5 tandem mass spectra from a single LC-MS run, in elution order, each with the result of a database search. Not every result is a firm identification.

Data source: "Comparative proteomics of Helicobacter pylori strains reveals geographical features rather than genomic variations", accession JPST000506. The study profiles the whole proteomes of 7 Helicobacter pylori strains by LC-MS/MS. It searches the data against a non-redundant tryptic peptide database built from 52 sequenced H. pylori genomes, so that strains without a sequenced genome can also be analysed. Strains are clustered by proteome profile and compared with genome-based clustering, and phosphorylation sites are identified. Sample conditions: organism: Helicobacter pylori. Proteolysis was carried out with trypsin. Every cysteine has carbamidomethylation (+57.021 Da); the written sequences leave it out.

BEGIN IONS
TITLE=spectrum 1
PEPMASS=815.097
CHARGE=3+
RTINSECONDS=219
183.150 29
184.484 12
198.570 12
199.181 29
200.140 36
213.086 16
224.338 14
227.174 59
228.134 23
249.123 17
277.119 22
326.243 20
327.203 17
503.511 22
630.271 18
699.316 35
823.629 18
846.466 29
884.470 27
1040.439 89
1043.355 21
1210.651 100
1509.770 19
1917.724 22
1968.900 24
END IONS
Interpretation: IIVMNQGQIVETGDVDSVISTPK
Assignment confidence: 0.60
Observed mass: 2442.269 Da
What each peak is:
ion	m/z
a2	199.181
b2	227.174
b3	326.243
y3-H2O	327.203
y8	846.466
b8	884.470

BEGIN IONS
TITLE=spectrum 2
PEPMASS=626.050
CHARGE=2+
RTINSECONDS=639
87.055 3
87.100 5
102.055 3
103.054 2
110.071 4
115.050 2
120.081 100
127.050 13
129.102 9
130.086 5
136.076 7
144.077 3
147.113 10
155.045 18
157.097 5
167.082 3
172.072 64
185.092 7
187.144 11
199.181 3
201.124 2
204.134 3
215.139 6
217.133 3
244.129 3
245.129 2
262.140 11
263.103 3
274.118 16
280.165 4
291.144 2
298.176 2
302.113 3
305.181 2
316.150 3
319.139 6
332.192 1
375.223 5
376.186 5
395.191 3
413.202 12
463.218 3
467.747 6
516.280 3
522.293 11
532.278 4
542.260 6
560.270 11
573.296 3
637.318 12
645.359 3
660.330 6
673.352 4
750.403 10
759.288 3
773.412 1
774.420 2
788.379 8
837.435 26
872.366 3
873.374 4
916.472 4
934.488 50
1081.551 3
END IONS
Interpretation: unassigned
Observed mass: 1250.085 Da
Some peaks fit a peptide that may have been co-isolated: GNFPSIDFIDK (2+, m/z 626.81): y1 147.113, b2 172.072, y2 262.140, b3 319.139, y3 375.223, y4 522.293, y5 637.318, y6 750.403, y7 837.435, y8 934.488, y9 1081.551

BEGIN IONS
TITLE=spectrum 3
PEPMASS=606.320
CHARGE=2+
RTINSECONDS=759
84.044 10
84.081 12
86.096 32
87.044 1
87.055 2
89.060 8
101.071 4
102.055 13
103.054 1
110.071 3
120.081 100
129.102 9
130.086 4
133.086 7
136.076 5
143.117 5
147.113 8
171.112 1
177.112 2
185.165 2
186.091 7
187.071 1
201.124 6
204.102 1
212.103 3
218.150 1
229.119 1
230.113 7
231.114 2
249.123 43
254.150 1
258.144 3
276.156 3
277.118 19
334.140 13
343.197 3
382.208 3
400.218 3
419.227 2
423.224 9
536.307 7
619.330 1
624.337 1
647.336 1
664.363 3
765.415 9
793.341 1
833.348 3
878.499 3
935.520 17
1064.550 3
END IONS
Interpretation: unknown
Observed mass: 1210.625 Da

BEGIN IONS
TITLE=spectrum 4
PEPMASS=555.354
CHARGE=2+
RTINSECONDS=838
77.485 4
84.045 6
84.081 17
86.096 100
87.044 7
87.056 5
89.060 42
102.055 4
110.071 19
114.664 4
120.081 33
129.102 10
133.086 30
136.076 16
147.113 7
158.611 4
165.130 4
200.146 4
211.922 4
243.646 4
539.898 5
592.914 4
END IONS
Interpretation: not identified
Observed mass: 1108.693 Da

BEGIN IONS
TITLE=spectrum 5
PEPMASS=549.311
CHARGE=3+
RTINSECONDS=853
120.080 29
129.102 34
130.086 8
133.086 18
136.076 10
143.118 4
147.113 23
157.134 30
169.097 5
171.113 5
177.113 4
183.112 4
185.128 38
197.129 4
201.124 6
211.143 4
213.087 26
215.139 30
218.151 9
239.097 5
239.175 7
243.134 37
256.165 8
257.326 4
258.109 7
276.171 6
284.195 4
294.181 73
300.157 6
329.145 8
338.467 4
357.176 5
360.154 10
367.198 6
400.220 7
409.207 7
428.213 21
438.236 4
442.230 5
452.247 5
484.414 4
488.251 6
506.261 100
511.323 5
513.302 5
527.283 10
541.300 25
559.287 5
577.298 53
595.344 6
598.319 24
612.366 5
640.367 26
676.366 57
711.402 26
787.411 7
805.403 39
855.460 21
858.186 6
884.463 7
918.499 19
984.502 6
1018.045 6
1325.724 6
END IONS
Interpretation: no peptide assigned
Observed mass: 1644.911 Da